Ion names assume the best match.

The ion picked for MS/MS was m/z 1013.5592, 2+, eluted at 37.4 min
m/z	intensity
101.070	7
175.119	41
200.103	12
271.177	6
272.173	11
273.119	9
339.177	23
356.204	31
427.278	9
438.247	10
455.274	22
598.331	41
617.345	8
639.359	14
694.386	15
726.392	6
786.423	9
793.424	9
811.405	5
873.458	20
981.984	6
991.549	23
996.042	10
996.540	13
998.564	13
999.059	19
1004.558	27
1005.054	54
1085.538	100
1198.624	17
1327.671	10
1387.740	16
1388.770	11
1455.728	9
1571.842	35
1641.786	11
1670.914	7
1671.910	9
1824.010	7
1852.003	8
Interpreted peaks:
* 175.119 = y1+
* 617.345 = y11++
* 694.386 = y13++
* 1571.842 = y15+
* 786.423 = y15++
* 1670.914 = y16+
* 200.103 = b2+
* 356.204 = b3+
* 455.274 = b4+
* 639.359 = b6+
* 793.424 = b8+
* 1852.003 = b18+
* 271.177 = y2-NH3+
* 339.177 = b3-NH3+
* 438.247 = b4-NH3+
* 873.458 = b9-NH3+
* 427.278 = a4+
* 1824.010 = a18+
* 1004.558 = precursor-H2O++
* 1005.054 = precursor-NH3++
* 101.070 = imm Q
* 1671.910 = y16+ 13C
Ranked matches: {"AQRVPSPGPPTLTSYSVLR": 0.90}
PTMs: none | Molecular formula: C90H148N26O27

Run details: Recorded for this sample: run type: standard. Acquired with HCD fragmentation. Sample: chemically synthesised peptides.